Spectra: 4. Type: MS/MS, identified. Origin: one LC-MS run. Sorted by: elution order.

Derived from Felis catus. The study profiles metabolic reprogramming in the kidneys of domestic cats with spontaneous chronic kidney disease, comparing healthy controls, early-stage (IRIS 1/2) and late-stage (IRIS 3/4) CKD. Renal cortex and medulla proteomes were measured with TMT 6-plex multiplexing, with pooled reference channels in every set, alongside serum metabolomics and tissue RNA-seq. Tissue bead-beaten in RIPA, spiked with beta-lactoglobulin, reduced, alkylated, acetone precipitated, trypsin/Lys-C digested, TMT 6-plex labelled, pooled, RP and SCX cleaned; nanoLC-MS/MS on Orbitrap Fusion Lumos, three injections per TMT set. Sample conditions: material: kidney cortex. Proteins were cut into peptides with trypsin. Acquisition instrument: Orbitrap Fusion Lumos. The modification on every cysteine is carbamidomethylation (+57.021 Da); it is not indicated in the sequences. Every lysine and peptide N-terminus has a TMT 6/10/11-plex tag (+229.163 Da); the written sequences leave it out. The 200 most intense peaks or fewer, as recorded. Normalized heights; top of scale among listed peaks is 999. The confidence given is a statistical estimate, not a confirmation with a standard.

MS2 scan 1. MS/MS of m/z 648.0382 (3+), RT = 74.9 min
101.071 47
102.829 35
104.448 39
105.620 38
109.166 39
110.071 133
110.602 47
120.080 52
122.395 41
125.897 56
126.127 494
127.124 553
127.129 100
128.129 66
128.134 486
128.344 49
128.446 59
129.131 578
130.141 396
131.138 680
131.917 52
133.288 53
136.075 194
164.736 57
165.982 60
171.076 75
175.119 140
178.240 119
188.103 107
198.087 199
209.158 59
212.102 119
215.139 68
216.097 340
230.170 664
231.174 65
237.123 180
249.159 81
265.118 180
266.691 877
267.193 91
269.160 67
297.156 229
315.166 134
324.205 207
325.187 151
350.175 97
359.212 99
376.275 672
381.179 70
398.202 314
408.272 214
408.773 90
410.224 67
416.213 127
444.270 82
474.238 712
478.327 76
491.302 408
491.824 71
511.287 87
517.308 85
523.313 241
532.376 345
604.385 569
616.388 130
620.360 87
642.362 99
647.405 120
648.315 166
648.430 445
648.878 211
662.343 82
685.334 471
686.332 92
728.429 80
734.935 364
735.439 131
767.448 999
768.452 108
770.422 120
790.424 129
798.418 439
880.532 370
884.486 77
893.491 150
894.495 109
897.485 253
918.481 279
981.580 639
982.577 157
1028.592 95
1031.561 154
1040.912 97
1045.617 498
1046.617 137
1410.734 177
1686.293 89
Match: EDPNLVPSITDKR (99%)
Ions assigned: 175.119 is y1, 532.376 is y2, 266.691 is y2++, 324.205 is y3++, 1045.617 is y7, 523.313 is y7++, 734.935 is y11++, 359.212 is b1, 474.238 is b2, 685.334 is b4, 798.418 is b5, 897.485 is b6, 1410.734 is b11, 1028.592 is y7-NH3, 770.422 is a5, 642.362 is precursor-NH3+++, 325.187 is PNL internal, 230.170 is cleaved tag, 126.127 is reporter, 127.124 is reporter, 127.129 is reporter, 128.129 is reporter, 128.134 is reporter, 129.131 is reporter, 130.141 is reporter, 131.138 is reporter, 231.174 is cleaved tag 13C, 267.193 is y2++ 13C, 686.332 is b4 13C, 735.439 is y11++ 13C, 1046.617 is y7 13C

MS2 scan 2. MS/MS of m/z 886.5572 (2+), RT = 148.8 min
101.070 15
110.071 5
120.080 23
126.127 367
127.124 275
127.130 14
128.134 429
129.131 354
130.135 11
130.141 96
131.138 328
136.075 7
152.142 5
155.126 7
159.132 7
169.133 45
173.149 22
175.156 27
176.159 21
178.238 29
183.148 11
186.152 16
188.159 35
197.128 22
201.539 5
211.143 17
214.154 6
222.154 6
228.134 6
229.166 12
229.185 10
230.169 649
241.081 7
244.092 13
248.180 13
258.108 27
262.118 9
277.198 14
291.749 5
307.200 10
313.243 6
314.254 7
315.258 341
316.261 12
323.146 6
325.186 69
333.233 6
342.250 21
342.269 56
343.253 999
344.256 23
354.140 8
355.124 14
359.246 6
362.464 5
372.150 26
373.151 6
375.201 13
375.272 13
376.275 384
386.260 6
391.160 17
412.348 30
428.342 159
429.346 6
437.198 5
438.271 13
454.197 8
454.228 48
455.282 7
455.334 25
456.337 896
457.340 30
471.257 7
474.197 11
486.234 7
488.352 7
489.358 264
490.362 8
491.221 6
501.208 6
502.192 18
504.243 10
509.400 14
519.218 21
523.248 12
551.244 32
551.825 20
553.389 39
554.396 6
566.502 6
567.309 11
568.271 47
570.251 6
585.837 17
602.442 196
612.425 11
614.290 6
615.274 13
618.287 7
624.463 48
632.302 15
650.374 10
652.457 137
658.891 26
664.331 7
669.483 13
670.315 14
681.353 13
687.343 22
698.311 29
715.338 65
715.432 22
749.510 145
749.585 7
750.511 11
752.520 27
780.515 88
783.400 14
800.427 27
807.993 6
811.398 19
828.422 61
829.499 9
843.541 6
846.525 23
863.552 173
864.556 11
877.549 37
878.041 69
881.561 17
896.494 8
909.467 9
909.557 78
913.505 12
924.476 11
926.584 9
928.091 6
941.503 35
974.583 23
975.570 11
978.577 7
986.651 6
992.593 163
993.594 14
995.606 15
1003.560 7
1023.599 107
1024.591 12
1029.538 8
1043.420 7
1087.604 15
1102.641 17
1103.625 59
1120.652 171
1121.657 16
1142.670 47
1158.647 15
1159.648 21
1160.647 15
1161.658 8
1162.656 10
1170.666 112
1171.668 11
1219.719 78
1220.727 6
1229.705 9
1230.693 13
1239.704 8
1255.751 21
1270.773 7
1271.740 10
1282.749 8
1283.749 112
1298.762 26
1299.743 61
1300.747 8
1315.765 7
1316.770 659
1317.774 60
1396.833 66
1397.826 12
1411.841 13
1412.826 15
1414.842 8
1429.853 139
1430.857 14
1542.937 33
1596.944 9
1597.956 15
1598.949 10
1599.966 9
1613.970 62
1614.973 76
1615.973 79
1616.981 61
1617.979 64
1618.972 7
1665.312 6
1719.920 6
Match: LLPVQENFLLK (99%)
Ions assigned: 376.275 is y1, 489.358 is y2, 602.442 is y3, 749.510 is y4, 863.552 is y5, 992.593 is y6, 1120.652 is y7, 1219.719 is y8, 1316.770 is y9, 658.891 is y9++, 1429.853 is y10, 715.432 is y10++, 343.253 is b1, 456.337 is b2, 553.389 is b3, 652.457 is b4, 780.515 is b5, 909.557 is b6, 1023.599 is b7, 1170.666 is b8, 1283.749 is b9, 1396.833 is b10, 359.246 is y1-NH3, 846.525 is y5-NH3, 974.583 is y6-H2O, 975.570 is y6-NH3, 1102.641 is y7-H2O, 1103.625 is y7-NH3, 551.825 is y7-H2O++, 1298.762 is y9-H2O, 1299.743 is y9-NH3, 650.374 is y9-NH3++, 1411.841 is y10-H2O, 1412.826 is y10-NH3, 315.258 is a1, 428.342 is a2, 624.463 is a4, 752.520 is a5, 881.561 is a6, 995.606 is a7, 1142.670 is a8, 1255.751 is a9, 877.549 is precursor-H2O++, 878.041 is precursor-NH3++, 169.133 is PV-CO internal, 183.148 is LP-CO internal, 197.128 is PV internal, 211.143 is LP internal, 228.134 is VQ internal, 244.092 is EN internal, 258.108 is QE internal, 262.118 is NF internal, 325.186 is PVQ internal, 354.140 is QEN-H2O internal, 372.150 is QEN internal, 373.151 is ENF-H2O internal, 375.201 is NFL internal, 391.160 is ENF internal, 438.271 is LPVQ internal, 454.228 is PVQE internal, 504.243 is ENFL internal, 519.218 is QENF internal, 568.271 is PVQEN internal, 715.338 is PVQENF internal, 101.070 is immonium Q, 120.080 is immonium F, 230.169 is cleaved tag, 126.127 is reporter, 127.124 is reporter, 127.130 is reporter, 128.134 is reporter, 129.131 is reporter, 130.135 is reporter, 130.141 is reporter, 131.138 is reporter, 316.261 is a1 13C, 344.256 is b1 13C, 429.346 is a2 13C, 457.340 is b2 13C, 490.362 is y2 13C, 554.396 is b3 13C, 750.511 is y4 13C, 864.556 is y5 13C, 993.594 is y6 13C, 1121.657 is y7 13C, 1171.668 is b8 13C, 1220.727 is y8 13C, 1300.747 is y9-NH3 13C, 1317.774 is y9 13C, 1397.826 is b10 13C, 1430.857 is y10 13C

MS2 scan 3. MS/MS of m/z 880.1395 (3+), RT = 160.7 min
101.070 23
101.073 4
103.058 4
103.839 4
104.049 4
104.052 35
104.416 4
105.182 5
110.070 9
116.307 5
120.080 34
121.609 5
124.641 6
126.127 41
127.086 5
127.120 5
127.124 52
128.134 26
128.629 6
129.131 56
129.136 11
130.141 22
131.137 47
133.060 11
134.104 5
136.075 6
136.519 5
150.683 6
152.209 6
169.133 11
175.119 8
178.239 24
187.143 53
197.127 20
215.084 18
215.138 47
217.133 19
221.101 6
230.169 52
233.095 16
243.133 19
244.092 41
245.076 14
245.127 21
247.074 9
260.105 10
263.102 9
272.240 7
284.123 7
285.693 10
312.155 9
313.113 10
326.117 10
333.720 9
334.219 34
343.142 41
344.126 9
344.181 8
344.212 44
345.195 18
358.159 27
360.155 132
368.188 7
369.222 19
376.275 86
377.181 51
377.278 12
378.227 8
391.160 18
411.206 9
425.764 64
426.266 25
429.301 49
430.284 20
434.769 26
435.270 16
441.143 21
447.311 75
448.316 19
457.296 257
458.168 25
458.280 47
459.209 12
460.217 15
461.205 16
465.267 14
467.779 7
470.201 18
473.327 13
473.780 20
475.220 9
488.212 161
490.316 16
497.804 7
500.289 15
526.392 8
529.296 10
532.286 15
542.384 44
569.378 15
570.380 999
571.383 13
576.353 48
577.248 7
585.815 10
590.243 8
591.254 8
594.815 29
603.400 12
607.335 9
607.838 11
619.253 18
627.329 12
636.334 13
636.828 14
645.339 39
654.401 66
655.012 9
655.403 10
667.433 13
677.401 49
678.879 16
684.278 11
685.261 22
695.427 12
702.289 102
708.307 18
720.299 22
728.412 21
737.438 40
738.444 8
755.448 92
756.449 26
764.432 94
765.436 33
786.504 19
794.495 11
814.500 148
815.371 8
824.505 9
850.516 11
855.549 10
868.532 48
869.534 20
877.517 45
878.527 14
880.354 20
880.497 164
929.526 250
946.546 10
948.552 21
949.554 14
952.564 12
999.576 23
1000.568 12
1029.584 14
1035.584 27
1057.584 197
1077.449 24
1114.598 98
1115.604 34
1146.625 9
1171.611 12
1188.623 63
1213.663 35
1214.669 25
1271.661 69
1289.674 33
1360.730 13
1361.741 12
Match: DIPVTIMDVFDQSALSTEAK (99%)
Ions assigned: 376.275 is y1, 447.311 is y2, 576.353 is y3, 677.401 is y4, 764.432 is y5, 877.517 is y6, 948.552 is y7, 1035.584 is y8, 345.195 is b1, 458.280 is b2, 654.401 is b4, 755.448 is b5, 868.532 is b6, 999.576 is b7, 1114.598 is b8, 1213.663 is b9, 1360.730 is b10, 429.301 is y2-H2O, 1146.625 is y9-NH3, 737.438 is b5-H2O, 850.516 is b6-H2O, 430.284 is a2, 360.155 is IMD internal, 391.160 is FDQ internal, 461.205 is TIMD internal, 101.070 is immonium Q, 104.052 is immonium M, 120.080 is immonium F, 230.169 is cleaved tag, 126.127 is reporter, 127.120 is reporter, 127.124 is reporter, 128.134 is reporter, 129.131 is reporter, 129.136 is reporter, 130.141 is reporter, 131.137 is reporter, 377.278 is y1 13C, 448.316 is y2 13C, 655.403 is b4 13C, 738.444 is b5-H2O 13C, 756.449 is b5 13C, 765.436 is y5 13C, 869.534 is b6 13C, 878.527 is y6 13C, 949.554 is y7 13C, 1115.604 is b8 13C, 1214.669 is b9 13C, 1361.741 is b10 13C

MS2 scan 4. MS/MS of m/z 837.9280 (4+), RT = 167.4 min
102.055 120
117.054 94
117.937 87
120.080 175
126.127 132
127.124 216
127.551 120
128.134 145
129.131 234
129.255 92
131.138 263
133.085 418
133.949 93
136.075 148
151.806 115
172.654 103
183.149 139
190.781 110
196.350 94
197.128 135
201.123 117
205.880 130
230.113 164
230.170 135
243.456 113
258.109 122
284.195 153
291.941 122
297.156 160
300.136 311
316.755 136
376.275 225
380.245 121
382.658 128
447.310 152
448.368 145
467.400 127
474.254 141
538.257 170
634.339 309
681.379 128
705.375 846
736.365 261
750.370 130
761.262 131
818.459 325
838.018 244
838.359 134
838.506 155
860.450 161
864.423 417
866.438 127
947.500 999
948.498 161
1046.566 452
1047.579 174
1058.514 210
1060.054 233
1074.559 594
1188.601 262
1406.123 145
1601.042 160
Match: AFADALEVIPMALAENSGMNPIQTMTEVR (90%)
Ions assigned: 736.365 is y6, 864.423 is y7, 1074.559 is y9, 1188.601 is y10, 634.339 is b4, 705.375 is b5, 818.459 is b6, 947.500 is b7, 1046.566 is b8, 230.113 is QT internal, 258.109 is ADA internal, 300.136 is PMA internal, 102.055 is immonium E, 120.080 is immonium F, 230.170 is cleaved tag, 126.127 is reporter, 127.124 is reporter, 128.134 is reporter, 129.131 is reporter, 131.138 is reporter, 948.498 is b7 13C